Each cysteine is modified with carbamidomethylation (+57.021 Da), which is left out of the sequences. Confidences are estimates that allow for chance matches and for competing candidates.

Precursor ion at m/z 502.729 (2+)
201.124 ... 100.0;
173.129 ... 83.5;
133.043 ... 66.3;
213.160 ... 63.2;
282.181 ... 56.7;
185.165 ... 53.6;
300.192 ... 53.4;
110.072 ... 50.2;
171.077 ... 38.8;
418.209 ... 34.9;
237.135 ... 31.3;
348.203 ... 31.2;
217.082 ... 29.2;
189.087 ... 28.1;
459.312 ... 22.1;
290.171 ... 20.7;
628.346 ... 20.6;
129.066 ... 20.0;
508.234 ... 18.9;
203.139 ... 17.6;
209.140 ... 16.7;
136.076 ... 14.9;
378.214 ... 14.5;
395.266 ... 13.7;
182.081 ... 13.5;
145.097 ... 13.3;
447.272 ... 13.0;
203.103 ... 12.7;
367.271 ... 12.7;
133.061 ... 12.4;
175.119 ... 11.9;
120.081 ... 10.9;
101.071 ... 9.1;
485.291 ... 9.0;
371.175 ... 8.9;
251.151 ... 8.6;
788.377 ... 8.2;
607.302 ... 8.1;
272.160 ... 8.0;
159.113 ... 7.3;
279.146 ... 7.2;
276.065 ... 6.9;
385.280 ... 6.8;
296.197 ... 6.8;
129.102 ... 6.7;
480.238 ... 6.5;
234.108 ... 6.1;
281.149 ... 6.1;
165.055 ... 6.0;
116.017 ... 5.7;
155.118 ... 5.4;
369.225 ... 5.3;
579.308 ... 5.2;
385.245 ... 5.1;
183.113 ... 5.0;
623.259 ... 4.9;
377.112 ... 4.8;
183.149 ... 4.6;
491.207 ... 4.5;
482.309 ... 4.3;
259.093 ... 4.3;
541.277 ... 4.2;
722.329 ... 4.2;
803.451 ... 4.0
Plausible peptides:
1) TDCPIHVY - 55%
Ions assigned:
imm(C(cam))	133.043
imm(H)	110.072
y3	418.209
b2	217.082
a2	189.087
y5	628.346
imm(Y)	136.076
y1	182.081
y6	788.377
y2	281.149
b3	377.112

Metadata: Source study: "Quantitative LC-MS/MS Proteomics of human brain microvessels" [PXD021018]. The sample analysed here came from Homo sapiens. Enzyme used for proteolysis: trypsin. Measured on Q Exactive HF (HCD).